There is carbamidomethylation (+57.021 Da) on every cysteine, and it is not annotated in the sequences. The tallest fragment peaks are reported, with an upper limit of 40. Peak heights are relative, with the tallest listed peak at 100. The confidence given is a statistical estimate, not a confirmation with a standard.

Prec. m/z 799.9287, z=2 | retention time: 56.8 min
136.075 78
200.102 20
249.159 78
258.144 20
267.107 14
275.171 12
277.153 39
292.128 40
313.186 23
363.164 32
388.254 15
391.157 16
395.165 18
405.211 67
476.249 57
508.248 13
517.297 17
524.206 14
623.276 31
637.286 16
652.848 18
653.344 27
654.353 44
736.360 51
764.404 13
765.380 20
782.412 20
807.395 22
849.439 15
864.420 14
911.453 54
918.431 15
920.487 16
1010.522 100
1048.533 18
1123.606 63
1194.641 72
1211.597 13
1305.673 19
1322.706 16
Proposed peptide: LYQAIVEQHEIQK (confident)
Modifications: none | Elemental formula: C72H115N19O22 | Calculated mass: 1597.8464 Da | Explained intensity: 83% | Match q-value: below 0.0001 | Residues whose order the peaks leave open: L1-Y2, Q12-K13
Peak identities:
  136.08 imm(Y)
  200.10 internal QA
  249.16 a2+
  258.14 y2-NH3+
  267.11 internal HE
  275.17 y2+
  277.15 b2+
  292.13 internal YQ
  313.19 internal QAI
  363.16 internal YQA
  388.25 y3+
  395.17 internal EQH
  405.21 b3+
  476.25 b4+
  508.25 internal QHEI
  517.30 y4+
  524.21 internal EQHE
  652.85 y11-H2O++
  653.34 y11-NH3++
  654.35 y5+
  764.40 y6-H2O+
  765.38 y6-NH3+
  782.41 y6+
  911.45 y7+
  1010.52 y8+
  1123.61 y9+
  1194.64 y10+
  1211.60 b10+
  1305.67 y11-NH3+
  1322.71 y11+

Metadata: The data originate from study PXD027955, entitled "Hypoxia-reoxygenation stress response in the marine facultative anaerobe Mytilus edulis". The sample is from Mytilus edulis. Experimental condition: material: digestive gland mitochondria; extract: phosphoprotein enrichment; treatment: hypoxia-reoxygenation (10 min anoxia, 15 min reoxygenation). The proteins had been digested by trypsin. The spectra were recorded on Q Exactive.